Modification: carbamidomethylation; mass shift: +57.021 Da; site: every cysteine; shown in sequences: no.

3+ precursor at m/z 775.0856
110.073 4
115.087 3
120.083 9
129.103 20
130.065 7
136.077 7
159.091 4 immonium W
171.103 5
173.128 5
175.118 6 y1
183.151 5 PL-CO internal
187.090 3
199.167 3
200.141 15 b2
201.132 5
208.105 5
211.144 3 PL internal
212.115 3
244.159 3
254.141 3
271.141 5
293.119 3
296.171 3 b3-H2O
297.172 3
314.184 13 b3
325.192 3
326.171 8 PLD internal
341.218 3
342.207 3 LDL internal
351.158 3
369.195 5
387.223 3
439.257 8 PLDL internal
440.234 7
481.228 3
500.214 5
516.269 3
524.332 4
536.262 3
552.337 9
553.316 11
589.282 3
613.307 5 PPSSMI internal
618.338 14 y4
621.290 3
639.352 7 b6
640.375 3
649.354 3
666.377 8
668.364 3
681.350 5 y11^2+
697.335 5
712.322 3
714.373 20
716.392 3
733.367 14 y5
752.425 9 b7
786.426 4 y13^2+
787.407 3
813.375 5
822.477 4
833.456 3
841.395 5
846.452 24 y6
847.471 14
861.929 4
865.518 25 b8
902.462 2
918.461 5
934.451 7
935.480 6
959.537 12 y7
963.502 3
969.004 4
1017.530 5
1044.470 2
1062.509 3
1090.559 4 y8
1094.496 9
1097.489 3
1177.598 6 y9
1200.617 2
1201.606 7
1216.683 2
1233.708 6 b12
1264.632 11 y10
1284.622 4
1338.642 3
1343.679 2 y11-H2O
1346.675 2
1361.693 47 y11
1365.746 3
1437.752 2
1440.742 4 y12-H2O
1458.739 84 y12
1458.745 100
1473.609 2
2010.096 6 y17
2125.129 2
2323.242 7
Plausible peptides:
1. AKNPLDLLPPSSMILDEWKR	almost certain
PTMs: none; Formula: C105H171N27O30S; Calculated mass: 2322.2406 Da; Precursor mass error: -2.4 ppm; Share of listed intensity explained: 45%; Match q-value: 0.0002; Residues whose order the peaks leave open: A1-K2, P4-D6, E17-K19

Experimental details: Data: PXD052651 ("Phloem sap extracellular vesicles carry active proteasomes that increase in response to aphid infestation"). organism=Cucumis melo var. momordica. Phloem sap EVs purified, processed by automated SP3 on carboxylate magnetic beads, trypsin digested; nanoLC C18 60 min gradient on TripleTOF 6600plus, data-dependent acquisition. Recorded for this sample: material: phloem sap extracellular vesicles. Peptides were produced with trypsin as the protease. Note that the instrument was TripleTOF 5600.